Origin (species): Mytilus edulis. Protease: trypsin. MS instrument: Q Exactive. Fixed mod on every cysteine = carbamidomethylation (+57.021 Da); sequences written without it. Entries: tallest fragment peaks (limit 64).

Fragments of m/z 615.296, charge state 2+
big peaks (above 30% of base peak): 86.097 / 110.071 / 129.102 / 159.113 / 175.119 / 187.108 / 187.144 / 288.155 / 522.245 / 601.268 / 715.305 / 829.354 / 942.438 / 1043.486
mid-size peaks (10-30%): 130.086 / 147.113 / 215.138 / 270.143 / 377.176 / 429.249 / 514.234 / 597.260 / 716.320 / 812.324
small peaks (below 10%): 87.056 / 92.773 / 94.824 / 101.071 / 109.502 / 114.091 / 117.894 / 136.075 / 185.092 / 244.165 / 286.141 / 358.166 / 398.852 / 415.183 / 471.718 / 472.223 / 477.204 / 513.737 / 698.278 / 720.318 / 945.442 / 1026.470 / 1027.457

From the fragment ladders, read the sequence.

In neutral form, the 2+ precursor at m/z 615.296 has a mass of 1228.577 Da.

y series, C-terminal end first, starting from the mass of water plus a proton (19.018):
y1 175.119: +156.101 = R
y3 377.176: +202.057 = possibly D + S (order not shown)
y4 514.234: +137.058 = H
y5 601.268: +87.034 = S
y6 715.305: +114.037 = N
y7 829.354: +114.049 = N
y8 942.438: +113.084 = L/I
y9 1043.486: +101.048 = T
What is left from the last y ion to MH+: 186.10 = possibly W, or S + V (order not shown)

b ions in order from the N-terminus, measured from a proton (1.007):
b2 187.108: +186.101 = possibly S + V (order not shown)
b3 288.155: +101.047 = T

Sequence with mass gaps: [186.101 Da]TLNNSH[202.057 Da]R. L stands for leucine or isoleucine, which have the same mass.

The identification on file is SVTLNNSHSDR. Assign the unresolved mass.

186.101 = SV (calculated 186.100)
202.057 = SD (calculated 202.059)
Its calculated mass is 1228.580 Da, and the precursor gives 1228.577.

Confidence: 0.99
Labelled peaks: 159.113 [a2] | 829.354 [y7] | 1043.486 [y9] | 187.108 [b2] | 175.119 [y1] | 187.144 [internal TL-CO] | 288.155 [b3] | 942.438 [y8] | 110.071 [imm H] | 86.097 [imm L/I] | 522.245 [y9++] | 601.268 [y5] | 715.305 [y6] | 270.143 [b3-H2O] | 514.234 [y4] | 812.324 [y7-NH3] | 215.138 [internal TL] | 377.176 [y3] | 1026.470 [y9-NH3] | 698.278 [y6-NH3] | 513.737 [y9-NH3++] | 415.183 [y7++] | 471.718 [y8++] | 358.166 [y6++] | 87.056 [imm N]